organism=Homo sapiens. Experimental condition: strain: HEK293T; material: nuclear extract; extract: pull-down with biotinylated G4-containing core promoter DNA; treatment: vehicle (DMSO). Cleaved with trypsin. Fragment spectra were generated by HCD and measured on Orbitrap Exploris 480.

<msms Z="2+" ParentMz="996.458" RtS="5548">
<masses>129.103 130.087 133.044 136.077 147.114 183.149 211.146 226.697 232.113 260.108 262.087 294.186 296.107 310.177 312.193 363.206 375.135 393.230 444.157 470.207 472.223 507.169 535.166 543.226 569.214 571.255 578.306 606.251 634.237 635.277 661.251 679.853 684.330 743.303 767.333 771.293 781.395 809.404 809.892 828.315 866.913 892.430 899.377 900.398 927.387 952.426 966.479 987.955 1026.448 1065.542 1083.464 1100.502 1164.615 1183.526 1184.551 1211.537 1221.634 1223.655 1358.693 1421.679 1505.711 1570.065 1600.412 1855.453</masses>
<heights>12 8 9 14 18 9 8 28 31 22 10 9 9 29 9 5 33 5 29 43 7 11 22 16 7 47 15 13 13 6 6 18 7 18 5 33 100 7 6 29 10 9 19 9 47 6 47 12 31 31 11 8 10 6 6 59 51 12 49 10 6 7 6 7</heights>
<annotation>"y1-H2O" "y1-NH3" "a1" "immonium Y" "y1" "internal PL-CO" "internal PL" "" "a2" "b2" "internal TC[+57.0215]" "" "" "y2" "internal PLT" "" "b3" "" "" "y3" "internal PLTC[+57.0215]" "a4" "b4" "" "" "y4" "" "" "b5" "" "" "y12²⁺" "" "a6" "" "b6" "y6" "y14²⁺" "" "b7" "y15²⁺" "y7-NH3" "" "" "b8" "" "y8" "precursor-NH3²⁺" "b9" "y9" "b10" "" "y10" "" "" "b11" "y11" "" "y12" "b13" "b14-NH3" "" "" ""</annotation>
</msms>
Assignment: C[+57.0215]VDC[+57.0215]VHGVVGQPLTC[+57.0215]YK (99%)
Elemental formula: C84H134N24O26S3; Calculated mass: 1990.9063 Da; Explained intensity: 79%; Taxon: Homo sapiens; Measured neutral mass: 1990.901 Da